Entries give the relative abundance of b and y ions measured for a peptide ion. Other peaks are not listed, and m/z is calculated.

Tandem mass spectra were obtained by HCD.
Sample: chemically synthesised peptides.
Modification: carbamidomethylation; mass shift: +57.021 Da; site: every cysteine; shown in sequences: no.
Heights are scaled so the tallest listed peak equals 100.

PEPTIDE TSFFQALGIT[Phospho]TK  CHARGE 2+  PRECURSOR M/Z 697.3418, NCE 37
147.1128 : 32 y1+
189.0870 : 100 b2+
248.1605 : 57 y2+
336.1554 : 56 b3+
429.1745 : 30 y3+
456.2335 : 9 y8++
483.2238 : 15 b4+
599.2800 : 70 y5+
682.3195 : 9 b6+
712.3641 : 60 y6+
783.4012 : 91 y7+
911.4598 : 11 y8+
1058.5282 : 31 y9+
1205.5966 : 9 y10+

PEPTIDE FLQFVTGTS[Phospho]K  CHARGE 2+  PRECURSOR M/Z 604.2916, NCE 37
147.1128 : 41 y1+
261.1598 : 100 b2+
314.1112 : 14 y2+
389.2183 : 74 b3+
472.1803 : 31 y4+
536.2867 : 13 b4+
573.2280 : 74 y5+
672.2964 : 31 y6+
819.3648 : 45 y7+

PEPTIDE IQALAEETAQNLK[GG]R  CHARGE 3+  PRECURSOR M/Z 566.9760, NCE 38
175.1190 : 55 y1+
242.1499 : 60 b2+
313.1870 : 66 b3+
417.2568 : 42 y2+
426.2711 : 7 b4+
497.3082 : 7 b5+
530.3409 : 44 y3+
626.3508 : 8 b6+
644.3839 : 100 y4+
772.4424 : 61 y5+
843.4796 : 62 y6+
944.5272 : 47 y7+
1073.5698 : 28 y8+
1202.6124 : 12 y9+
1273.6495 : 14 y10+

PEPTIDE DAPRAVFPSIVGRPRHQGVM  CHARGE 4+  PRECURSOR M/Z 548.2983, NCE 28
150.0583 : 12 y1+
187.0713 : 6 b2+
249.1267 : 1 y2+
256.1348 : 2 b5++
305.6690 : 6 b6++
379.2032 : 7 b7++
417.2364 : 2 y11+++
427.7296 : 4 b8++
471.2456 : 2 b9++
478.5980 : 69 y13+++
511.2623 : 5 b5+
519.2747 : 5 y9++
527.6208 : 7 y14+++
568.8089 : 21 y10++
610.3307 : 39 b6+
625.3510 : 24 y11++
648.0221 : 6 b18+++
668.7073 : 40 y18+++
668.8669 : 41 y12++
681.0449 : 30 b19+++
692.3863 : 4 y19+++
717.3934 : 100 y13++
757.3992 : 36 b7+
790.9276 : 6 y14++
941.4839 : 2 b9+

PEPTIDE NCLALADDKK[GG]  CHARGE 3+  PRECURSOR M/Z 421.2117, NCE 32
252.6425 : 4 y3++
261.1557 : 24 y1+
275.0808 : 99 b2+
345.6745 : 4 y5++
388.1649 : 79 b3+
389.2507 : 34 y2+
402.2165 : 4 y6++
459.2020 : 57 b4+
504.2776 : 41 y3+
619.3046 : 60 y4+
690.3417 : 100 y5+
803.4258 : 22 y6+
874.4629 : 20 y7+

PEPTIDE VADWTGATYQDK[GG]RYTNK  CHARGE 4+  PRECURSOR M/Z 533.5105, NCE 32
131.0815 : 3 y2++
147.1128 : 17 y1+
171.1128 : 27 b2+
261.1557 : 17 y2+
286.1397 : 14 b3+
341.1876 : 3 y5++
362.2034 : 8 y3+
462.2565 : 18 y6++
472.2191 : 3 b4+
519.7700 : 12 y7++
520.2585 : 6 y12+++
525.2667 : 8 y4+
583.7993 : 30 y8++
630.2882 : 12 b6+
665.3309 : 58 y9++
681.3679 : 6 y5+
701.3253 : 4 b7+
715.8548 : 62 y10++
751.3734 : 32 y11++
779.8840 : 100 y12++
802.3730 : 4 b8+
830.4079 : 87 y13++
1038.5327 : 16 y7+
1166.5913 : 7 y8+

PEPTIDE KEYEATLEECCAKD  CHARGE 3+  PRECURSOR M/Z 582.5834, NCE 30
134.0448 : 19 y1+
262.1397 : 43 y2+
327.1227 : 11 y5++
333.1768 : 25 y3+
361.6714 : 8 b6++
391.6440 : 5 y6++
493.2075 : 33 y4+
512.7073 : 8 y8++
550.2507 : 13 b4+
621.2878 : 37 b5+
653.2382 : 59 y5+
722.3356 : 100 b6+
782.2808 : 86 y6+
835.4196 : 52 b7+
911.3234 : 82 y7+
964.4622 : 21 b8+
1024.4073 : 13 y8+

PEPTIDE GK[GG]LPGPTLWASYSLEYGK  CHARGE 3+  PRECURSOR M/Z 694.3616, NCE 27
147.1128 : 5 y1+
204.1343 : 13 y2+
300.1666 : 18 b2+
367.1976 : 24 y3+
383.2163 : 3 b7++
413.2507 : 53 b3+
430.2134 : 2 y7++
439.7584 : 2 b8++
496.2402 : 13 y4+
510.3035 : 4 b4+
532.7980 : 5 b9++
567.3250 : 7 b5+
568.3166 : 9 b10++
602.2877 : 6 y10++
609.3243 : 17 y5+
611.8326 : 2 b11++
693.3643 : 3 b12++
696.3563 : 41 y6+
757.8799 : 3 y13++
765.4254 : 30 b7+
786.3907 : 2 y14++
834.9171 : 38 y15++
859.4196 : 39 y7+
878.5094 : 65 b8+
891.4590 : 13 y16++
946.4517 : 100 y8+
1017.4888 : 81 y9+
1064.5887 : 10 b9+
1135.6259 : 6 b10+
1203.5681 : 36 y10+
1316.6521 : 3 y11+

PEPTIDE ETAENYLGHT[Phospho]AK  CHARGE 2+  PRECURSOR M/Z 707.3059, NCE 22
147.1128 : 23 y1+
218.1499 : 28 y2+
231.0975 : 16 b2+
302.1347 : 11 b3+
399.1639 : 19 y3+
431.1772 : 22 b4+
492.2209 : 16 y8++
536.2228 : 15 y4+
545.2202 : 11 b5+
556.7422 : 17 y9++
592.2608 : 79 y10++
593.2443 : 100 y5+
642.7847 : 32 y11++
706.3284 : 61 y6+
708.2835 : 25 b6+
821.3676 : 15 b7+
869.3917 : 39 y7+
983.4346 : 65 y8+
1015.4479 : 20 b9+
1112.4772 : 23 y9+
1183.5143 : 29 y10+
1196.4619 : 15 b10+
1267.4990 : 19 b11+

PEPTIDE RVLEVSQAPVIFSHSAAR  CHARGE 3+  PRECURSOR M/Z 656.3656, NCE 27
314.6617 : 7 y6++
342.7056 : 7 b6++
388.1959 : 14 y7++
404.2252 : 14 y4+
406.7349 : 7 b7++
442.2534 : 36 b8++
444.7379 : 29 y8++
490.7798 : 21 b9++
498.3035 : 14 b4+
540.3140 : 14 b10++
541.2841 : 21 y5+
542.7985 : 100 y10++
578.3171 : 14 y11++
596.8561 : 7 b11++
597.3719 : 29 b5+
628.3162 : 43 y6+
684.4039 : 7 b6+
775.3846 : 64 y7+
812.4625 : 29 b7+
883.4996 : 79 b8+
888.4686 : 36 y8+
987.5370 : 14 y9+
1079.6207 : 21 b10+
1084.5898 : 50 y10+
1192.7048 : 7 b11+